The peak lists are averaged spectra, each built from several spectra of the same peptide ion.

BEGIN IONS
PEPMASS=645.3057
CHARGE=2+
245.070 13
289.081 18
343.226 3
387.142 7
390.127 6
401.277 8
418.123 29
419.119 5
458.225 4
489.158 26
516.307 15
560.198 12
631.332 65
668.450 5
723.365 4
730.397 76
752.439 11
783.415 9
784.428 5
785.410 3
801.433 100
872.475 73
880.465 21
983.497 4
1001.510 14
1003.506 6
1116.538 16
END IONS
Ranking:
1. (ac)-MDEAAVDDLIR (confidence 0.99)
Mods: acetylation on the N-terminus | Chemical formula: C53H88N14O21S | Bond coverage: 8 of 10 | Stretches of unproven order: L9-R11
Fragment matches:
internal DE 245.070
b2 289.081
internal DEAA 387.142
a3 390.127
y3 401.277
b3 418.123
b3+i 419.119
b4 489.158
y4 516.307
b5 560.198
y5 631.332
y6 730.397
y7 801.433
y8 872.475
y9-18 983.497
y9 1001.510
y10 1116.538

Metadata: In terms of species, the sample is from Zea mays. Method used for fragmentation: CID.